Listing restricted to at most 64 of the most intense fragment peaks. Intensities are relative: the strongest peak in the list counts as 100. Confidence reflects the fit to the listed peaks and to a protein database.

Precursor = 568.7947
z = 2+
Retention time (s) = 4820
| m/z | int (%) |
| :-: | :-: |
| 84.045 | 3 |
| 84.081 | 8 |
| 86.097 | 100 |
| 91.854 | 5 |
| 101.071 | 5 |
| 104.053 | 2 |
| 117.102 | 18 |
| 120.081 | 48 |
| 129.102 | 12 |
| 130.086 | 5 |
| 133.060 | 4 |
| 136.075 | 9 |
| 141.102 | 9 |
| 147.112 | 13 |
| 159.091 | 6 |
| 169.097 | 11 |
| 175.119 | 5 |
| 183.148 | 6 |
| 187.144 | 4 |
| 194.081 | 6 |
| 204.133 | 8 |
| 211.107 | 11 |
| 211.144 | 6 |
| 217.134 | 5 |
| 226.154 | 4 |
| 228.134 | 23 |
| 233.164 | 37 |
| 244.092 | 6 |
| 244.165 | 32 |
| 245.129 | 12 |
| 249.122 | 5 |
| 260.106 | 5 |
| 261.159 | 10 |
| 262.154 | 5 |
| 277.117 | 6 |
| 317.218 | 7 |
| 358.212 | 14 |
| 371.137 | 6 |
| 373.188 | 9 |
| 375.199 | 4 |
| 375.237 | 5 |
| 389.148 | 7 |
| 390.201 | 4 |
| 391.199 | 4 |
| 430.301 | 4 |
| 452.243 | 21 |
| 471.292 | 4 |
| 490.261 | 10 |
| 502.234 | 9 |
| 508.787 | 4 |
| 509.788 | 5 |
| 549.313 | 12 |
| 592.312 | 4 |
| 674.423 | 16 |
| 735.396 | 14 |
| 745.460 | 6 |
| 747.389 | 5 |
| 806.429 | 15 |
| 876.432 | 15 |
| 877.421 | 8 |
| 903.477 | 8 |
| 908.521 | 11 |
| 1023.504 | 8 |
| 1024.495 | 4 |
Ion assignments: 147.11 y1 | 244.17 y2 | 747.39 y6 | 876.43 y7 | 1023.50 y8 | 261.16 b2 | 390.20 b3 | 129.10 y1-H2O | 130.09 y1-NH3 | 226.15 y2-H2O | 233.16 a2 | 249.12 internal FE-CO | 260.11 internal MQ | 277.12 internal FE | 371.14 internal EMQ-H2O | 373.19 internal MQL | 389.15 internal EMQ | 502.23 internal EMQL | 84.05 imm(E-H2O) | 84.08 imm(K-NH3) | 86.10 imm(L/I) | 101.07 imm(Q) | 104.05 imm(M) | 120.08 imm(F)
What it could be:
- IFEMQLMPK - 99%
Modified residues: none
Formula: C52H85N11O13S2
Calculated monoisotopic mass: 1135.5770 Da
Source protein: 20S rRNA accumulation protein 4 (TSR4, P25040)
Species: Saccharomyces cerevisiae
Observed mass: 1135.575 Da

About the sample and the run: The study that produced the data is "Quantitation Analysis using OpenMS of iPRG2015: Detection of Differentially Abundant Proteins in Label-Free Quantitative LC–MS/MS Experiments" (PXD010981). The sample was sourced from Saccharomyces cerevisiae. Benchmark study testing how statistical analysis affects the detection of differentially abundant proteins in label-free LC-MS/MS. Four samples with a constant yeast tryptic digest background were spiked with six proteins at different known amounts, and each sample was analysed in three acquisitions. This project holds the OpenMS analysis exported to mzTab. Conditions of this sample: strain: S288c (ATCC 204508); material: tryptic digest of whole cells with spiked-in protein digests; spike-in mixture: sample 1. The digest was prepared with trypsin. The instrument was Q Exactive, and the fragmentation method was HCD.